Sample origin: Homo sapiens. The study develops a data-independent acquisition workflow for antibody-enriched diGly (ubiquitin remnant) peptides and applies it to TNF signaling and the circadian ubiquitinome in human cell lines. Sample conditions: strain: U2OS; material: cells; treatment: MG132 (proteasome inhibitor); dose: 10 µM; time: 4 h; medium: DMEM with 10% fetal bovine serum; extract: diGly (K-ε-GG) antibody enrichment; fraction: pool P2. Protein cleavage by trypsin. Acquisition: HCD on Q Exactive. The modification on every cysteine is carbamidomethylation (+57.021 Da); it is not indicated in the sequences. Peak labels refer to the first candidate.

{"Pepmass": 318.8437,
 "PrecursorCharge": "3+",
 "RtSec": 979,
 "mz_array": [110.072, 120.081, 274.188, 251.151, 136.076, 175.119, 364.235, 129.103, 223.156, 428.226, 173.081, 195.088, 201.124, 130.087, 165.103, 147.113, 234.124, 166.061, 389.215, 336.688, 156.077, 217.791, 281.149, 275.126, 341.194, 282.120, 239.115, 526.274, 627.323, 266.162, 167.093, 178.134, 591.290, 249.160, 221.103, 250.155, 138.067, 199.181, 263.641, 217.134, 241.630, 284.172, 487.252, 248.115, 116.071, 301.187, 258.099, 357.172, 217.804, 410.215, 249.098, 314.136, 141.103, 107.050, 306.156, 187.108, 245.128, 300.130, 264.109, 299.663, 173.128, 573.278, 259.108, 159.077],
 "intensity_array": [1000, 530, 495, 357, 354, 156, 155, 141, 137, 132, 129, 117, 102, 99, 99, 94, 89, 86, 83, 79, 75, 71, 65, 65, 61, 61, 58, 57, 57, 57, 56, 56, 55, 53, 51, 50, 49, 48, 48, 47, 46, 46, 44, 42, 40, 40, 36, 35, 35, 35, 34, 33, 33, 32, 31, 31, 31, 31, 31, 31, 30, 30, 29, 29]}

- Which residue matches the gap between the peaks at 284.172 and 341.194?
  Gap 57.022: glycine (G), residue mass 57.021.

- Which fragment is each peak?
  147.113: y1, 284.172: y2, 341.194: y3, 428.226: y4, 591.290: y5, 281.149: y7(3+), 251.151: b2, 364.235: b3, 129.103: y1-H2O, 130.087: y1-NH3, 266.162: y2-H2O, 410.215: y4-H2O, 573.278: y5-H2O, 223.156: a2, 264.109: internal-SGH-H2O, 282.120: internal-SGH, 110.072: immonium H, 136.076: immonium Y

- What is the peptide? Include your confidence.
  {"LHLYSGHK": "99%"}